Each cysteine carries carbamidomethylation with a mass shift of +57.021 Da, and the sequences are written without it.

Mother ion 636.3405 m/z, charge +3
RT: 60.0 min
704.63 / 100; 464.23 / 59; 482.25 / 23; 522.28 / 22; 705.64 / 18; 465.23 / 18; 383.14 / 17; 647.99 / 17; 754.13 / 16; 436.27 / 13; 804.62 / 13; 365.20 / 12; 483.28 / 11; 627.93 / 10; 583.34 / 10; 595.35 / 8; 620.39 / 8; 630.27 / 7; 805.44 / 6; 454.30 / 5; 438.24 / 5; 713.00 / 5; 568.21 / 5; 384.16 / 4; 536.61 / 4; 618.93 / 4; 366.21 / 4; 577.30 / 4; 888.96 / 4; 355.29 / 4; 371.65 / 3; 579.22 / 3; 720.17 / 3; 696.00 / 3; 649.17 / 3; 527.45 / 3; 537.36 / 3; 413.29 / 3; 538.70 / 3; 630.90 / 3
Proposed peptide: EGLTVLEYFISTHGGRK - high, 90%
Elemental formula: C86H135N23O26; Precursor mass error: +2.5 ppm; Bond coverage: 4 of 16; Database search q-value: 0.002; Source protein: DNA-directed RNA polymerase subunit beta' (rpoC, A0A9X5LVD1); Protein positions: 824-840; Protein's organism: Cutibacterium granulosum; Measured neutral mass: 1906.000 Da; Order not shown by the fragments: E1-L3, E7-K17
Ions assigned:
383.14,b4-18
384.16,b4-18+i
464.23,y12-18^3
482.25,b5-18
583.34,y10^2 or b10^2
595.35,b6-18
647.99,y11^2
704.63,y12^2
754.13,y13^2
804.62,y14^2

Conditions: Sample: Cutibacterium granulosum DSM 20700. The enzyme used for digestion was trypsin. Instrument and fragmentation method: Orbitrap Fusion Lumos, CID. Fragments were measured at unit resolution, so match them within 0.5 m/z.